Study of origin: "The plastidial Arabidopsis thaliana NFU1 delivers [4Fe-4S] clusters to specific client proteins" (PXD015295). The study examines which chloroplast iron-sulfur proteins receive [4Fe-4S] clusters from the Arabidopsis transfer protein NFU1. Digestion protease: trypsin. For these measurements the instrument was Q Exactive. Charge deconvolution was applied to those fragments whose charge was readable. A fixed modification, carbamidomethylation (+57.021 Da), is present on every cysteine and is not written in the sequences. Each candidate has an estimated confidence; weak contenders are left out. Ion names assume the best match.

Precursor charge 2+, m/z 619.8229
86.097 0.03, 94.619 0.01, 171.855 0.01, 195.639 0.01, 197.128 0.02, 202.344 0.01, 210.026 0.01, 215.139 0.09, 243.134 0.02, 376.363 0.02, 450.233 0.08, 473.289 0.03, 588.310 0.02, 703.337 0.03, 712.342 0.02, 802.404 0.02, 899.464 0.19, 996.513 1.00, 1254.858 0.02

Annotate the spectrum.
86.097 -> imm(L/I); 197.128 -> int(PV); 215.139 -> a2; 243.134 -> b2; 450.233 -> y8 2+; 473.289 -> y4; 588.310 -> y5; 703.337 -> y6; 802.404 -> y7; 899.464 -> y8; 996.513 -> y9

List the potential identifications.
ELPPVDDQVAR (99%)